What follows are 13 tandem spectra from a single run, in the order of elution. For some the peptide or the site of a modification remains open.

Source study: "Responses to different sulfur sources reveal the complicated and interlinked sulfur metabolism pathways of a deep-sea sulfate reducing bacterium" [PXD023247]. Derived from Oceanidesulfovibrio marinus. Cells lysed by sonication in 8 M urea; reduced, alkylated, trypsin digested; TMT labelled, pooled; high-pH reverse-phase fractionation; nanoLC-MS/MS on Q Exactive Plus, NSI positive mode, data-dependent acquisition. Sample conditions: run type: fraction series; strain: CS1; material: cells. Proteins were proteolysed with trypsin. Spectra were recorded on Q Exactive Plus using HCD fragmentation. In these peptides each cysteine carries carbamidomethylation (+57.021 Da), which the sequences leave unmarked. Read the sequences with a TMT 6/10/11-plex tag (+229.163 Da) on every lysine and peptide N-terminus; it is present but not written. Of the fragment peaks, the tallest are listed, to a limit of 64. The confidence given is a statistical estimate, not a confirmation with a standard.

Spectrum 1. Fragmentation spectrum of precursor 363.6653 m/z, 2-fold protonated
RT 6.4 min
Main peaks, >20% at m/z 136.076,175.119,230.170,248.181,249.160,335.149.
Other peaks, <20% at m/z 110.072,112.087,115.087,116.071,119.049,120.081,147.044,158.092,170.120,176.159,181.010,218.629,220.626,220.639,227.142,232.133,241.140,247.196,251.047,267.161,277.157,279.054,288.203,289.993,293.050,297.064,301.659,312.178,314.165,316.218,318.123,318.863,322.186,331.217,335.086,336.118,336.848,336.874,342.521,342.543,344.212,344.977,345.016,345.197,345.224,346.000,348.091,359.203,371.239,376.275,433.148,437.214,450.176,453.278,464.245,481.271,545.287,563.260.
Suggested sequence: unknown

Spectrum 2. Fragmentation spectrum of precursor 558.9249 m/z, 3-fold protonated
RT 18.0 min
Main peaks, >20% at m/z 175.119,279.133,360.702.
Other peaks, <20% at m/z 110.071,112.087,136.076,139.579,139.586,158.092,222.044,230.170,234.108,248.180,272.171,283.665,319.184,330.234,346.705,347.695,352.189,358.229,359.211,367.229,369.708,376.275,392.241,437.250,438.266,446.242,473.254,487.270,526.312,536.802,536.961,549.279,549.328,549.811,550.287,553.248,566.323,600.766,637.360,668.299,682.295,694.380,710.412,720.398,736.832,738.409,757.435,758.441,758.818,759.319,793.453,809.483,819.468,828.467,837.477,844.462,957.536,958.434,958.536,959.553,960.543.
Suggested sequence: no peptide assigned

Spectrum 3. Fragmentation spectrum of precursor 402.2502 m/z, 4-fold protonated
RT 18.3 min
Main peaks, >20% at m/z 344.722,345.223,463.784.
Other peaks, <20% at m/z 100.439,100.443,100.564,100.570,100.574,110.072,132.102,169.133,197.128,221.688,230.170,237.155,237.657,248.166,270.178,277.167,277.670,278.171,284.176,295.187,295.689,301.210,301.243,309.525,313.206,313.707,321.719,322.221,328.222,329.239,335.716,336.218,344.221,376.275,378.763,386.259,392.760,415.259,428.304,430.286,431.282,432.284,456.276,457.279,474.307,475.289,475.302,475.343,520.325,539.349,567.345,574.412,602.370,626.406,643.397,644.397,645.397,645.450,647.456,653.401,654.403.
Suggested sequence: VTHLPARPEK, probability 75%
Peaks accounted for:
mz,ion
376.275,y1
602.370,y3
415.259,y5^2
463.784,y6^2
309.525,y6^3
520.325,y7^2
329.239,b1
430.286,b2
567.345,b3
284.176,b3^2
301.243,a1
539.349,a3
110.072,immonium H
230.170,tag ion

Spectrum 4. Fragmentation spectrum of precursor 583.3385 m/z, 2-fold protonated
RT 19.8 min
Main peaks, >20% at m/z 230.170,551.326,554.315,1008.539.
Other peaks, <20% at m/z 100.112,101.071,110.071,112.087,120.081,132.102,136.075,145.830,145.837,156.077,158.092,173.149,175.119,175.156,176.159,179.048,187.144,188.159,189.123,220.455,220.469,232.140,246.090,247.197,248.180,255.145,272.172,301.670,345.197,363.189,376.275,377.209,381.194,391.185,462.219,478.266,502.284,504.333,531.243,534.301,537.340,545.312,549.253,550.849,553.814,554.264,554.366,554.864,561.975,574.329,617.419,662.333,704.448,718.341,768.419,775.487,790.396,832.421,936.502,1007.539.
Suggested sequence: M[Oxidation]DGLAGK, probability 40%
Peaks accounted for:
mz,ion
376.275,y1
504.333,y3
617.419,y4
377.209,b1
549.253,b3
662.333,b4
790.396,b6
531.243,b3-18
574.329,precursor-18^2
230.170,tag ion

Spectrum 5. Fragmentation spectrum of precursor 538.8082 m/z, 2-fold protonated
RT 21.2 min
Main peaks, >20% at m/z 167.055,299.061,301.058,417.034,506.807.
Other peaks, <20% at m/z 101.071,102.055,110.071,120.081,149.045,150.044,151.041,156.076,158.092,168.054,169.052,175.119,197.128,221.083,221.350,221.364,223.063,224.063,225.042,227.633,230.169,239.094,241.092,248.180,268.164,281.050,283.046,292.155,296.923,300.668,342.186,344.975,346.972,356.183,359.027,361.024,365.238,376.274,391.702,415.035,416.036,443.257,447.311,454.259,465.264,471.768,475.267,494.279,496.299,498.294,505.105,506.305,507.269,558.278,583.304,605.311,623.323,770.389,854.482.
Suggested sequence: unknown

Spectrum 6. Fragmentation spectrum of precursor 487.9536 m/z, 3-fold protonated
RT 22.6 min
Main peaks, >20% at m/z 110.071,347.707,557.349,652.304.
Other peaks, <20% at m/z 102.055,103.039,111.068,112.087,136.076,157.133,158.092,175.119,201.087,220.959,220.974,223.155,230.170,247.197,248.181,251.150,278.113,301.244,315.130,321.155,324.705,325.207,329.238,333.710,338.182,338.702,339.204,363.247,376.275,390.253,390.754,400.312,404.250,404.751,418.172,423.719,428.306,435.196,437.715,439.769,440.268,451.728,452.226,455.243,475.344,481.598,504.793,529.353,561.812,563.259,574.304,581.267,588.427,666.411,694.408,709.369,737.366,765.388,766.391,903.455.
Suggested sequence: ASEGYHLVK, probability 55%
Peaks accounted for:
mz,ion
376.275,y1
475.344,y2
588.427,y3
363.247,y4^2
574.304,b4
737.366,b5
437.715,b6^2
709.369,a5
102.055,immonium E
110.071,immonium H
136.076,immonium Y
230.170,tag ion
Another precursor seems to contribute: VVEHLAENYR (3+, m/z 486.94): y1 175.119, y2 338.182, b2 428.306, y3 452.226, b3 557.349, y4 581.267, y5 652.304, b4 694.408, y6 765.388

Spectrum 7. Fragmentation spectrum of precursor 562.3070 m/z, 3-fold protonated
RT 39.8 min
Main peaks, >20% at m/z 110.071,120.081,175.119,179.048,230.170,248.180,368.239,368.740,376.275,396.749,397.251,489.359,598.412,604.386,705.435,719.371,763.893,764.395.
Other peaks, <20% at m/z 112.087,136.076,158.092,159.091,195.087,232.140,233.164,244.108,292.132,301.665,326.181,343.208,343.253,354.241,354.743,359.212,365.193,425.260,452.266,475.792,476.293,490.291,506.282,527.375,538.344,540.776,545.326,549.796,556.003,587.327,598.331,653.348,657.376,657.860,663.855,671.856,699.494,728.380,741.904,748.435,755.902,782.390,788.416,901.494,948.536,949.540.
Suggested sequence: none found

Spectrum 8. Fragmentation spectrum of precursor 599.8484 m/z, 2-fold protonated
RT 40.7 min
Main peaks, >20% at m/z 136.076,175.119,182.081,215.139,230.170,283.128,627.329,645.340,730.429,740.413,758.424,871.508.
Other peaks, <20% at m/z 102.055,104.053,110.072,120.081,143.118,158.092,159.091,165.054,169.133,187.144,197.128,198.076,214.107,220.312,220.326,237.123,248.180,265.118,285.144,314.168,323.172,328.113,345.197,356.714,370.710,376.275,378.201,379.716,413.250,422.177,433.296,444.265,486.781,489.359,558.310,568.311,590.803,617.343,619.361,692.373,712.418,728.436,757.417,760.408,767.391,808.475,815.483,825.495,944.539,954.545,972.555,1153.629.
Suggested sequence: unknown

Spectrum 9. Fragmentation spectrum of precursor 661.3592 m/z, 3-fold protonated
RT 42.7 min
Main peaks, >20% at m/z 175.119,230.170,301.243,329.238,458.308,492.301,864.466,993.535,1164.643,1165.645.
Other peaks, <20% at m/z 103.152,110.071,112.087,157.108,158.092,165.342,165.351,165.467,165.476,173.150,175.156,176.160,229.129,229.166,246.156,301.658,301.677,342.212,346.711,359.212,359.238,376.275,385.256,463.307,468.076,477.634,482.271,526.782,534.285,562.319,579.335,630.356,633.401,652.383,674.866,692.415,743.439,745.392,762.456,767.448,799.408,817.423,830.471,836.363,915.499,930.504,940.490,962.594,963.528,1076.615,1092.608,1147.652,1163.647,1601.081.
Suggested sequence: DEALSVAHLATMEPLR, probability 45%
Peaks accounted for:
mz,ion
175.119,y1
385.256,y3
817.423,y7
930.504,y8
534.285,y9^2
745.392,b5
915.499,b7
526.782,b8^2
1165.645,b9
799.408,b13^2
157.108,y1-18
158.092,y1-17
110.071,immonium H
112.087,immonium R-17
230.170,tag ion
Another precursor seems to contribute: VYSIGDVLAR (2+, m/z 661.39): y2 246.156, y3 359.238, y4 458.308, b2 492.301, b3 579.335, y6 630.356, b4 692.415, y7 743.439, y8 830.471, b6 864.466, y9 993.535, b8 1076.615, b9 1147.652

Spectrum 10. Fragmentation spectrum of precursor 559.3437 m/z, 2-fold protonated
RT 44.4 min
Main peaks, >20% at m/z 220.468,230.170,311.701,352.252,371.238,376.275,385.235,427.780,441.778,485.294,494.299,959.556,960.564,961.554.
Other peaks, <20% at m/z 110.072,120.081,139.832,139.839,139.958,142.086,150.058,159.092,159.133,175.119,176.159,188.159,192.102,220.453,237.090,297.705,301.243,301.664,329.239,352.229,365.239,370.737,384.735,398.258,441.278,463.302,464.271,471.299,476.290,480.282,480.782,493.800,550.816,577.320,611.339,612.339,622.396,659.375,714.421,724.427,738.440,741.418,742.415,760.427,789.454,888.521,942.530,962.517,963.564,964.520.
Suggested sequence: unknown

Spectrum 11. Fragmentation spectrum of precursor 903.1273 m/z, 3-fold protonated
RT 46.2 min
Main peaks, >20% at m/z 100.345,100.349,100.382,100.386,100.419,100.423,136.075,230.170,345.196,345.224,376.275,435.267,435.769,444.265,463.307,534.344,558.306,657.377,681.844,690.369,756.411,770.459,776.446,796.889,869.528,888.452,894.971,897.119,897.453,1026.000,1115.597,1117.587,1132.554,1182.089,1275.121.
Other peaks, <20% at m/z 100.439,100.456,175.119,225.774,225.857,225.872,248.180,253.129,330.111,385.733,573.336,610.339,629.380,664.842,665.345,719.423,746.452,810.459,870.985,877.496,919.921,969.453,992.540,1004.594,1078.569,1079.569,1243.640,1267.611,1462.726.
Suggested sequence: none found

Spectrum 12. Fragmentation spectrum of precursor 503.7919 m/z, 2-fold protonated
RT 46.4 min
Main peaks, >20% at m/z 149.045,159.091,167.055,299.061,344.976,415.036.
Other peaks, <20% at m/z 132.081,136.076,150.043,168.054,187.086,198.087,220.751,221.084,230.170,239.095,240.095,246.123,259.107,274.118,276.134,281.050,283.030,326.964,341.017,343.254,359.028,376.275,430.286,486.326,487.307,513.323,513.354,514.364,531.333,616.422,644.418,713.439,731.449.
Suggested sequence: ISTISWA, probability 85%
Intensity explained: 15%
Source protein: O-antigen ligase family protein (E8L03_20210, A0ABX6NM21)
Order not fixed by the main ion series: W6-A7
Peaks accounted for:
mz,ion
276.134,y2
343.254,b1
430.286,b2
531.333,b3
644.418,b4
731.449,b5
513.323,b3-18
713.439,b5-18
616.422,a4
159.091,immonium W
230.170,tag ion

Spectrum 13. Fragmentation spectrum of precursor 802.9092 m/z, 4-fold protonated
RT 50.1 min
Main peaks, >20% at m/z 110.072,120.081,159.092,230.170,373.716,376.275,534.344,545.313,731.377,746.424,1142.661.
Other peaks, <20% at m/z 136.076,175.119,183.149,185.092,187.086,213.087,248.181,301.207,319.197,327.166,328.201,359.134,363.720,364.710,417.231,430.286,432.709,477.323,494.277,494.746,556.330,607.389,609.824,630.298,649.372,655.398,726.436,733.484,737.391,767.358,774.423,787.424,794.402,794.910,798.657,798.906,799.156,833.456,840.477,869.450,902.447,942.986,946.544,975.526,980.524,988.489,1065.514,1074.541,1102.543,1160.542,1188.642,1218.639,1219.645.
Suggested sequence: none found